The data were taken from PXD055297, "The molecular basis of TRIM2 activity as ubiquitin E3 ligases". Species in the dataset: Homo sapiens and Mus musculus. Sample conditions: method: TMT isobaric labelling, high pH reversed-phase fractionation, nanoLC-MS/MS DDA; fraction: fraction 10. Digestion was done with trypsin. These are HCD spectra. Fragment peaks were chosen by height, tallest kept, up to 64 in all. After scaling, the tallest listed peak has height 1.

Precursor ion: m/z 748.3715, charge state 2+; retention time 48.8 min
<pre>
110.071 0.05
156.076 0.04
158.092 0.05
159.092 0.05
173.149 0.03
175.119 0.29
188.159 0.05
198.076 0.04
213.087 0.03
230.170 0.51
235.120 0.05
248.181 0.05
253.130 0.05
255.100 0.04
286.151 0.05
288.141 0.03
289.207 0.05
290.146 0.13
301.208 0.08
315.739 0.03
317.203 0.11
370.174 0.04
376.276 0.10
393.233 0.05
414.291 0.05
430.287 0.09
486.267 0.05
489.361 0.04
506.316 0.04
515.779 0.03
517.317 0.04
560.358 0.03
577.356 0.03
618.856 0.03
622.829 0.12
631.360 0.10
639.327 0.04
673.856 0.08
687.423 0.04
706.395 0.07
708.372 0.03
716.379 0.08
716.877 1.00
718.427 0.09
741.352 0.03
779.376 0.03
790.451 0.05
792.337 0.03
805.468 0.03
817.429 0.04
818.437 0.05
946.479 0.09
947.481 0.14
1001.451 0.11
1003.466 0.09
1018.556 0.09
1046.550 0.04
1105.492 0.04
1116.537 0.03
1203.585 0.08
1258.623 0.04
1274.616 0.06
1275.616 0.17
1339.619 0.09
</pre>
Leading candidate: [+229.1629]-SISNWEVM[+15.9949]ER (very high, 99%)
Calculated monoisotopic mass: 1494.7340 Da; Explained intensity: 30%; Backbone bonds with an ion: 7 of 9; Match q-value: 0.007
Peaks accounted for:
| m/z | ion |
|---|---|
| 158.092 | y1-NH3 |
| 159.092 | immonium W |
| 175.119 | y1 |
| 230.170 | whole tag |
| 286.151 | y2-H2O |
| 289.207 | a1 |
| 317.203 | b1 |
| 430.287 | b2 |
| 486.267 | y4-CH4SO |
| 517.317 | b3 |
| 631.360 | b4 |
| 716.379 | precursor-CH4SO(2+) |
| 817.429 | b5 |
| 946.479 | b6 |